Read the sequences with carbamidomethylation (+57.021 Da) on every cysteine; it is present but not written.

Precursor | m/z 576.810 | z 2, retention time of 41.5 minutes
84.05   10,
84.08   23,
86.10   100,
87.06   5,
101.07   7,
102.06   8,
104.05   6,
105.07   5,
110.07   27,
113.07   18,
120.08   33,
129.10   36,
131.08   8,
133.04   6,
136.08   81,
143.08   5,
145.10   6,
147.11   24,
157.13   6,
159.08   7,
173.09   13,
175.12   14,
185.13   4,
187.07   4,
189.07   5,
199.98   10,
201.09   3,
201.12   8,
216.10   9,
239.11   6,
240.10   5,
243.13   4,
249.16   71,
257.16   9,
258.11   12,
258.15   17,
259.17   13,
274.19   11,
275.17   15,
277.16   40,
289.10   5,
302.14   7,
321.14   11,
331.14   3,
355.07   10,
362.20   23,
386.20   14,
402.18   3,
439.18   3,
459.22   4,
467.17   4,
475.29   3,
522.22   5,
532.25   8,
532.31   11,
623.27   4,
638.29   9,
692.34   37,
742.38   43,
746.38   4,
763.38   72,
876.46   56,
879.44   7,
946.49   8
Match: LYIACGISGAK [0.99]
PTMs: only the fixed ones
Elemental formula: C51H85N13O15S
Monoisotopic mass: 1151.6009 Da
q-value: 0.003
From protein: Cyclohex-1-ene-1-carbonyl-CoA dehydrogenase (FUT82_13575, A0A0B7GZ80)
Position in protein: 505-515
Precursor neutral mass: 1151.605 Da
Order not shown by the fragments: L1-Y2, G9-A10
Ion assignments: 84.08 -> K-NH3 immonium, 86.10 -> L/I immonium, 129.10 -> y1-H2O+, 133.04 -> C(cam) immonium, 136.08 -> Y immonium, 147.11 -> y1+, 157.13 -> IA-CO internal, 185.13 -> IA internal, 201.12 -> y2-NH3+, 216.10 -> SGA internal, 249.16 -> a2+, 257.16 -> y3-H2O+, 258.15 -> y3-NH3+, 275.17 -> y3+, 277.16 -> b2+, 289.10 -> ACG internal, 331.14 -> CGI internal, 362.20 -> y4+, 402.18 -> IACG internal, 475.29 -> y5+, 532.31 -> y6+, 692.34 -> y7+, 763.38 -> y8+, 876.46 -> y9+

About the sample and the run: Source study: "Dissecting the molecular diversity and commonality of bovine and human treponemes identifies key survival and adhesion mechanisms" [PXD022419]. Cleaved with trypsin. Measured on Q Exactive.